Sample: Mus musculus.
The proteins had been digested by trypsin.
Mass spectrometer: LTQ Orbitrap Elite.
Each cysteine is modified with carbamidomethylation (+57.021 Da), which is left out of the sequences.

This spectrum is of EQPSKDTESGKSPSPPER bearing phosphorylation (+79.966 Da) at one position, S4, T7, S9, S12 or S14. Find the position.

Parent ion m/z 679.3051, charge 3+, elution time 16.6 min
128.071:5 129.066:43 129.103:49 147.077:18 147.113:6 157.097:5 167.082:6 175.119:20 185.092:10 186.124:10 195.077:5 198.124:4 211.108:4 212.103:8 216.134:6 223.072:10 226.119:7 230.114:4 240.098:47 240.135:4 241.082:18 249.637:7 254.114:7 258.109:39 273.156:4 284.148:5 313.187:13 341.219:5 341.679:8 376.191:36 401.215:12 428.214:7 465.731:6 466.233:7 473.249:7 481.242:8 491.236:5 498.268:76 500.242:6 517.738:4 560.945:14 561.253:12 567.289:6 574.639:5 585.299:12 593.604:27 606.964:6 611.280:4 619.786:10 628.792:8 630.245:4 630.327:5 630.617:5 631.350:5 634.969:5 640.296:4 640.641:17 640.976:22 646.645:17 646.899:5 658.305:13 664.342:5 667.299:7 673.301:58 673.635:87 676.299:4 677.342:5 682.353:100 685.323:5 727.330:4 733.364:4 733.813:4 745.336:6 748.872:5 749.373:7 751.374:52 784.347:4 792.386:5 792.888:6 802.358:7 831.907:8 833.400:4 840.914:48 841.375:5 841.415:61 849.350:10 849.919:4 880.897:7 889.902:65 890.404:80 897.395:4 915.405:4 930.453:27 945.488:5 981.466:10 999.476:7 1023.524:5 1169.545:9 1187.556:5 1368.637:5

The location is S12: EQPSKDTESGKS(+79.97)PSPPER. Localization to S12 is in line with y6(2+) at 341.679, y5 at 585.299 and y6 at 682.353; localization to S14 is not. The signal assigned to y9(2+) at 517.738, y7 at 849.350 and b11 at 1187.556 is compatible with S12 and not with S9. Supporting ion data: y10(2+) at 561.253, y7 at 849.350 and b11 at 1187.556. Fit: S12, not T7.

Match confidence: almost certain, 99%
Peaks accounted for:
y1 +R: 175.119
y3 +PE: 401.215
y4 +P: 498.268
y4(2+): 249.637
y5 +S: 585.299
y6 +P: 682.353
y6(2+): 341.679
y7 +S(+79.97): 849.350
y9(2+) +GK: 517.738
y10(2+) +S: 561.253
y12(2+) +TE: 676.299
y13(2+) +D: 733.813
y15(2+) +SK: 841.375
y16(2+) +P: 889.902
y16(3+): 593.604
b2 +EQ: 258.109
b8: 915.405
b11 +SGK: 1187.556
y4-17: 481.242
y5-18: 567.289
y5-18(2+): 284.148
y6-18: 664.342
y7-98: 751.374
y7-98(2+): 376.191
y10-98: 1023.524
y13-98: 1368.637
y14-98(2+): 748.872
y15-98(2+): 792.386
y16-98(2+): 840.914
y16-18(2+): 880.897
b2-18: 240.098
b2-17: 241.082
b6-18: 667.299
b8-18: 897.395
b11-18: 1169.545
b12-98(2+): 628.792
a2: 230.114
parent-98(3+): 646.645
parent-18(3+): 673.301
parent-17(3+): 673.635
int PS-28: 157.097
int PS-18: 167.082
int PS: 185.092
int GK: 186.124
int QP-28: 198.124
int SK: 216.134
int QP: 226.119
int SGK: 273.156
int PSK: 313.187
int PSKD: 428.214
int PSKDTE: 658.305
y14-98(2+) 13C: 749.373
y15-98(2+) 13C: 792.888
y16-98(2+) 13C: 841.415
y16(2+) 13C: 890.404